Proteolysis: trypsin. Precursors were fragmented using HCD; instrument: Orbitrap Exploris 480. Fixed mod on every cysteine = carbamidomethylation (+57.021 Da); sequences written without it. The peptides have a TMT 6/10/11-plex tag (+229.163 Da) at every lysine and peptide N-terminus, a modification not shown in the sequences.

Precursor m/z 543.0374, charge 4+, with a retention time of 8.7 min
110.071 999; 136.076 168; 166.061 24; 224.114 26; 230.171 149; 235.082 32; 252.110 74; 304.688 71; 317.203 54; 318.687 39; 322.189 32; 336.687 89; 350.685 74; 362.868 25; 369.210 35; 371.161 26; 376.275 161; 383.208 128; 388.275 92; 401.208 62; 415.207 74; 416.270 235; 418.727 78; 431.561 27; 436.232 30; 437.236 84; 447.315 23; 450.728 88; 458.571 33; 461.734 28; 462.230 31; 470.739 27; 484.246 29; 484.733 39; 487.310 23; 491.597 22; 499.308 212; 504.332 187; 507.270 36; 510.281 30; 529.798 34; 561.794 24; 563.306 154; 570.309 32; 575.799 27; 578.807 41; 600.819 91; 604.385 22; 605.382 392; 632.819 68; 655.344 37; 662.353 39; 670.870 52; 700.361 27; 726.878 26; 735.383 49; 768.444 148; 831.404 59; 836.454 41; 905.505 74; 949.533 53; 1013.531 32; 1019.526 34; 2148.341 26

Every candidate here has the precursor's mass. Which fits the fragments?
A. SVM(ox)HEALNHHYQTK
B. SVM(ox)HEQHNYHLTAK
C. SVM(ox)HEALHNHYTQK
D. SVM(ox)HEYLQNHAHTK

Answer: C (SVM(ox)HEALHNHYTQK). b and y ions matched: 17 for A, 10 for B, 20 for C and 9 for D.

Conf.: near certain, 99%
Explained peaks:
m/z 110.071: immonium H
m/z 605.382: y3
m/z 416.270: b2
m/z 499.308: b3-64
m/z 504.332: y2
m/z 136.076: immonium Y
m/z 376.275: y1
m/z 563.306: b3
m/z 230.171: whole tag
m/z 768.444: y4
m/z 388.275: a2
m/z 450.728: b6^2
m/z 905.505: y5
m/z 252.110: internal HN
m/z 350.685: b4^2
m/z 415.207: b5^2
m/z 632.819: b9^2
m/z 317.203: b1
m/z 949.533: b7-64
m/z 670.870: y9^2
m/z 735.383: y10^2
m/z 578.807: y7^2
m/z 662.353: y9-17^2
m/z 507.270: b7^2
m/z 322.189: internal ALH
m/z 1013.531: b7
m/z 510.281: y6^2
m/z 436.232: internal ALHN
m/z 700.361: b4
m/z 575.799: b8^2
m/z 726.878: y10-17^2
m/z 224.114: internal HN-28
m/z 487.310: y2-17